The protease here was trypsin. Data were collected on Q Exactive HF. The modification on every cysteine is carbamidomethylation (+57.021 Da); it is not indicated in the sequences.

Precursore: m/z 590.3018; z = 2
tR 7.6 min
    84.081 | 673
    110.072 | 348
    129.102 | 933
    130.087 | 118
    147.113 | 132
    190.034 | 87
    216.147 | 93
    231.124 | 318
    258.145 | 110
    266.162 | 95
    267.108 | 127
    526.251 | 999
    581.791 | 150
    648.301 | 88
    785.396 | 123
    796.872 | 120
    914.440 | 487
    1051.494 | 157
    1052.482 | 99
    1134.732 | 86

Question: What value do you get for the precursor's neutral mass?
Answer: 1178.589 Da = 2 × (m/z − 1.00728).

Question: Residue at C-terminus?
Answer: K, that is, lysine.

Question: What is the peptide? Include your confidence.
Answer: {"KHEMHLQEK": 0.99}

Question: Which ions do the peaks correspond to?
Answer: 84.081: K-NH3 immonium; 110.072: H immonium; 129.102: y1-H2O; 130.087: y1-NH3; 147.113: y1; 258.145: y2-H2O; 266.162: b2; 267.108: internal HE; 526.251: b4; 581.791: parent-NH3++; 785.396: y6; 914.440: y7; 1051.494: y8

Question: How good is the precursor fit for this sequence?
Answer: Calculation gives m/z 590.3006, hence an error of +2.0 ppm.

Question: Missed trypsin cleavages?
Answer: Cleavage was missed after K1, for a total of 1.

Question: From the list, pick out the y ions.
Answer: y1, y6, y7 and y8.